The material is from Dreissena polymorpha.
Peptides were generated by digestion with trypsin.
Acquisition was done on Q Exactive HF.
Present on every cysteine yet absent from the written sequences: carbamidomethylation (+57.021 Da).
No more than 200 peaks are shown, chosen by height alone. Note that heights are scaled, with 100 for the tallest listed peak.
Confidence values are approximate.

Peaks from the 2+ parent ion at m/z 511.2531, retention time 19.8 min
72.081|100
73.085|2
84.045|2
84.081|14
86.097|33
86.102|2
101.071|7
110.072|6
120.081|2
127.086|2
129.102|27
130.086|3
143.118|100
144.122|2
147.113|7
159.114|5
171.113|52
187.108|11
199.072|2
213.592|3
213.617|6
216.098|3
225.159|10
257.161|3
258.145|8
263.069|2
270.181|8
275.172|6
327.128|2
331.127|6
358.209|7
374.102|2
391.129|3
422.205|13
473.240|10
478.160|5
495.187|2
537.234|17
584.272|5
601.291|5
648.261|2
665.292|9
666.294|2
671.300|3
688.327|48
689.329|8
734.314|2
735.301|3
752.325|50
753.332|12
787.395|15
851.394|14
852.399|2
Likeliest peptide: GLVSQDM(ox)QK, probability 0.99
Monoisotopic mass: 1020.4910 Da; Precursor error: +0.6 ppm; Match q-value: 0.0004; Precursor neutral mass: 1020.492 Da
Explained peaks:
* 147.113 = y1
* 275.172 = y2
* 422.205 = y3
* 537.234 = y4
* 665.292 = y5
* 752.325 = y6
* 851.394 = y7
* 171.113 = b2
* 270.181 = b3
* 129.102 = y1-18
* 130.086 = y1-17
* 257.161 = y2-18
* 258.145 = y2-17
* 358.209 = y3-64
* 601.291 = y5-64
* 648.261 = y5-17
* 688.327 = y6-64
* 734.314 = y6-18
* 735.301 = y6-17
* 787.395 = y7-64
* 143.118 = a2
* 159.114 = int VS-28
* 187.108 = int VS
* 216.098 = int SQ
* 263.069 = int DM(ox)
* 331.127 = int SQD
* 391.129 = int QDM(ox)
* 478.160 = int SQDM(ox)
* 72.081 = imm. V
* 84.045 = imm. Q-17
* 84.081 = imm. K-17
* 86.097 = imm. L/I
* 101.071 = imm. Q
* 73.085 = imm. V 13C
* 144.122 = a2 13C
* 666.294 = y5 13C
* 689.329 = y6-64 13C
* 753.332 = y6 13C
* 852.399 = y7 13C